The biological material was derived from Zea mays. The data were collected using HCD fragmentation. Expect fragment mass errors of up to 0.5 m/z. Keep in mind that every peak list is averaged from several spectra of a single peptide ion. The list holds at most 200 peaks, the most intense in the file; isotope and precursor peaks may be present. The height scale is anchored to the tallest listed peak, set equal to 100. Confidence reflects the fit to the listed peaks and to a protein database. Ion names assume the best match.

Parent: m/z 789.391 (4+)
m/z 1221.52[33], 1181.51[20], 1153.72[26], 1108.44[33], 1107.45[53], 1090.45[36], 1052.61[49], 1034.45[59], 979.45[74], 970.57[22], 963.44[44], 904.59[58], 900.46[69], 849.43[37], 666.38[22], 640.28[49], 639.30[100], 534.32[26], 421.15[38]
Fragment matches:
y3: 421.15
y4: 534.32
y8: 979.45
y9: 1107.45
y15(2+): 904.59
y21(2+): 1153.72
b5: 639.30
b7: 849.43
b9: 963.44
b10: 1034.45
b22(2+): 1181.51
y9-17: 1090.45
y11-18(2+): 666.38
b5 13C: 640.28
y9 13C: 1108.44
Possible peptides:
1. IM[+15.9949]IHQPLGGAQGQETDLEIQANEMLHHK - probable
Intensity explained: 79%; Bonds covered: 10 of 27